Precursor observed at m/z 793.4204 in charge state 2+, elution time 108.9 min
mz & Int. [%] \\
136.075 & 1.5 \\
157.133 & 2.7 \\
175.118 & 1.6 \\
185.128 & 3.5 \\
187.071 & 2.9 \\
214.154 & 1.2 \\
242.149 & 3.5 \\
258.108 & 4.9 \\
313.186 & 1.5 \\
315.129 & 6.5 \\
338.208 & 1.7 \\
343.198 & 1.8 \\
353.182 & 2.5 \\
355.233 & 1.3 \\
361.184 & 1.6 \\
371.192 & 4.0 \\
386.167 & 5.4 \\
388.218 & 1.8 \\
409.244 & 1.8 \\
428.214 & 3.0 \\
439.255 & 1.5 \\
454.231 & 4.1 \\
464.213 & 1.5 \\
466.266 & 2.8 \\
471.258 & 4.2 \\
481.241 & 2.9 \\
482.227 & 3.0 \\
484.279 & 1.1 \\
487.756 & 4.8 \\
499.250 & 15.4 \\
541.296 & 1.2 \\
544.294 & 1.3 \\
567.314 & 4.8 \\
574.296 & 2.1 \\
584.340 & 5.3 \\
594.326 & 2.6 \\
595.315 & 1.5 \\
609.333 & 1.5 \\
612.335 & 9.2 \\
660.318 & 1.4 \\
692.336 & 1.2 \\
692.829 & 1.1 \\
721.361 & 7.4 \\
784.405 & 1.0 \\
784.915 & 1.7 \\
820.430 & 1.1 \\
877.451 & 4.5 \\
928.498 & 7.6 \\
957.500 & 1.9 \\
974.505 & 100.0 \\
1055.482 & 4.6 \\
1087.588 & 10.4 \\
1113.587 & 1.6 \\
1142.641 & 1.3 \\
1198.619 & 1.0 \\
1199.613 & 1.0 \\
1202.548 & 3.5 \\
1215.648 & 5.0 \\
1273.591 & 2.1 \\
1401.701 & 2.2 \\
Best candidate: IAGEQLPGVFNVS[+27.9949]AR (probable)
Chemical formula: C70H112N20O22
Error: +0.2 ppm
Bonds covered: 11 of 14
Assigned peaks:
974.51,y9
499.25,b5
1087.59,y10
612.34,b6
721.36,y6
315.13,internal GEQ
386.17,internal AGEQ
584.34,a6
1215.65,y11
258.11,internal EQ
487.76,y9^2+
877.45,y8
471.26,a5
371.19,b4
185.13,b2
242.15,b3
428.21,internal GEQL
482.23,b5-NH3
187.07,internal GE
481.24,b5-H2O
157.13,a2
594.33,b6-H2O
353.18,b4-H2O
1401.70,y13
574.30,y5
343.20,a4
361.18,y3
175.12,y1
544.29,y10^2+
214.15,a3
820.43,y7
1199.61,y11-NH3 iso1
1198.62,y11-NH3

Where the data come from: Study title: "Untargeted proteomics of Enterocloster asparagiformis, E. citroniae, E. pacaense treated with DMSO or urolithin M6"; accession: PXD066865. The sample: material: cell lysate; treatment: vehicle (DMSO); time: 4 h. Protease for the digest: trypsin. The data come from Orbitrap Fusion.